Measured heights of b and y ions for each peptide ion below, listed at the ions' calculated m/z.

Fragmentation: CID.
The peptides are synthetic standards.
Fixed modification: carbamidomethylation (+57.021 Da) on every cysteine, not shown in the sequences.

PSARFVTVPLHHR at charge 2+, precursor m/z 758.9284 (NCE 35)
312.178[12] <y2>;
412.230[21] <b4>;
430.248[3] <y7++>;
449.237[11] <y3>;
478.272[3] <b9++>;
534.814[1] <b10++>;
553.317[2] <y9++>;
559.299[7] <b5>;
603.343[20] <b11++>;
631.367[11] <y10++>;
658.367[21] <b6>;
659.374[100] <y5>;
666.886[24] <y11++>;
671.873[23] <b12++>;
710.402[31] <y12++>;
858.483[47] <b8>;
859.490[60] <y7>;
955.536[3] <b9>;
958.558[34] <y8>;
1068.620[34] <b10>;
1105.626[67] <y9>;
1205.679[63] <b11>;
1342.738[89] <b12>

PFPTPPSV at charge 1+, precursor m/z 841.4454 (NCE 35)
302.171[5] <y3>;
399.224[100] <y4>;
443.229[3] <b4>;
500.271[1] <y5>;
540.282[3] <b5>;
597.324[44] <y6>;
724.366[6] <b7>;
744.393[6] <y7>

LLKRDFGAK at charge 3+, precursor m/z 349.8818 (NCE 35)
147.113[4] <y1>;
227.175[8] <b2>;
256.189[2] <b4++>;
275.171[2] <y3>;
313.703[14] <b5++>;
387.237[2] <b6++>;
411.235[100] <y7++>;
415.748[1] <b7++>;
422.240[14] <y4>;
451.266[10] <b8++>;
467.777[40] <y8++>;
537.267[1] <y5>;
693.368[2] <y6>

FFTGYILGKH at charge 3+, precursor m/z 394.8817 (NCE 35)
156.077[3] <y1>;
227.642[3] <y4++>;
295.144[10] <b2>;
341.193[5] <y3>;
365.716[1] <y6++>;
444.751[100] <y8++>;
454.277[6] <y4>;
518.285[15] <y9++>;
567.361[2] <y5>;
616.277[2] <b5>;
729.361[1] <b6>

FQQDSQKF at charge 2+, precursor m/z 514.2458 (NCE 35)
166.086[11] <y1>;
276.134[63] <b2>;
294.181[21] <y2>;
376.682[1] <y6++>;
404.193[14] <b3>;
422.240[3] <y3>;
431.706[20] <b7++>;
440.712[14] <y7++>;
509.272[4] <y4>;
519.220[5] <b4>;
606.252[8] <b5>;
624.299[26] <y5>;
734.310[39] <b6>;
752.357[100] <y6>;
862.405[17] <b7>;
880.416[2] <y7>